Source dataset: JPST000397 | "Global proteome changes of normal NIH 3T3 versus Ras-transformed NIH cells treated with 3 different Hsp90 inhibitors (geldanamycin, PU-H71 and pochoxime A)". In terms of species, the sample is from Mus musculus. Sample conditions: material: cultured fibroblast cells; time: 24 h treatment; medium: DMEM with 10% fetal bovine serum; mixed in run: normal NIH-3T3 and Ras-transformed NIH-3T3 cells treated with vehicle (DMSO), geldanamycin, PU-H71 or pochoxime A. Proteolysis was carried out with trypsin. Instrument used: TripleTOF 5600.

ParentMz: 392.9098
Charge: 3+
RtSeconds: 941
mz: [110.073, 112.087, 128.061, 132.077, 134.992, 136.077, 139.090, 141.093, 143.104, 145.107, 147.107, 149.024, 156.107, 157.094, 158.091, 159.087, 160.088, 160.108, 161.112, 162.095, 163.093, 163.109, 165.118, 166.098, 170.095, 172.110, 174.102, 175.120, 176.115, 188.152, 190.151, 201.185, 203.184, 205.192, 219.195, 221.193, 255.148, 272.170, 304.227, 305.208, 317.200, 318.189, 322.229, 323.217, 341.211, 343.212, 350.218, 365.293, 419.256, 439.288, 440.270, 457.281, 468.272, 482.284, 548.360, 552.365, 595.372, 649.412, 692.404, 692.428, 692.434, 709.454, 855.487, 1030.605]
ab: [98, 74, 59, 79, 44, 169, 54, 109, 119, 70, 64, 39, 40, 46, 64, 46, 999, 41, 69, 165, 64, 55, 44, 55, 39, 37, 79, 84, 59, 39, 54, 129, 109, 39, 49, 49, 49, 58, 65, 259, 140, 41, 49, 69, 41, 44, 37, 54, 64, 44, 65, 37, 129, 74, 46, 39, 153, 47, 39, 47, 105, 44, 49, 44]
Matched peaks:
175.120: y1
272.170: y2
343.212: y3
172.110: y3++
709.454: y6
468.272: b1
158.091: y1-NH3
255.148: y2-NH3
482.284: y4-NH3
595.372: y5-NH3
692.428: y6-NH3
112.087: immonium R-NH3
136.077: immonium Y
Candidates:
#1 [iTRAQ8plex]-YPIRAPR (95%)
Elemental formula: C47[13C]7H89N16[15N]O12
Share of listed intensity explained: 19%
Bond coverage: 4 of 6
Protein: Versican core protein (Vcan, Q62059)
Organism: Mus musculus
Observed mass: 1175.708 Da
Order not shown by the fragments: P2-R4